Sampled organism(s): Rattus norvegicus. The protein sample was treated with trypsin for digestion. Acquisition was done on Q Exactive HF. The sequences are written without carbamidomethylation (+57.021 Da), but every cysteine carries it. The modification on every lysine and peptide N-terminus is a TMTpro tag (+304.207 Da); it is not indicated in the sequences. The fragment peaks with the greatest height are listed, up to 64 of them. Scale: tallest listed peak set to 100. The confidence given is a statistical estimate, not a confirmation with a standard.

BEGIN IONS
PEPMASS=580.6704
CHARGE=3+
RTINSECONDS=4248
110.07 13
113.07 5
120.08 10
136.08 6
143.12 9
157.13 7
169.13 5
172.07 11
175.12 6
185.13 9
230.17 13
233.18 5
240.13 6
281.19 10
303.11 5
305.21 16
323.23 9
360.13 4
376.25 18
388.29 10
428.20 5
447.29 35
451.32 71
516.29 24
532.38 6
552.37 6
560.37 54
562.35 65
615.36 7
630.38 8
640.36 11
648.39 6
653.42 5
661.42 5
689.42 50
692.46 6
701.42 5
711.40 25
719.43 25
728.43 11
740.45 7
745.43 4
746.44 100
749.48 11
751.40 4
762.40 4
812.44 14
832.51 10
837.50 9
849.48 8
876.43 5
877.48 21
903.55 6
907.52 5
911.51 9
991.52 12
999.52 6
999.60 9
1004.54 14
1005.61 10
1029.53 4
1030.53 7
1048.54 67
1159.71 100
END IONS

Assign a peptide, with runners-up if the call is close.
1) AALEGMNGIQK, probability 99%

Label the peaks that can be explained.
y1 (451.32) | y3 (692.46) | y4 (749.48) | b1 (376.25) | b2 (447.29) | b3 (560.37) | b4 (689.42) | b5 (746.44) | b6 (877.48) | b7 (991.52) | b8 (1048.54) | y2-NH3 (562.35) | b5-H2O (728.43) | b8-H2O (1030.53) | a3 (532.38) | a4 (661.42) | a6 (849.48) | internal AL-CO (157.13) | internal NG (172.07) | internal AL (185.13) | internal GMN (303.11) | internal GMNG (360.13) | cleaved tag (305.21)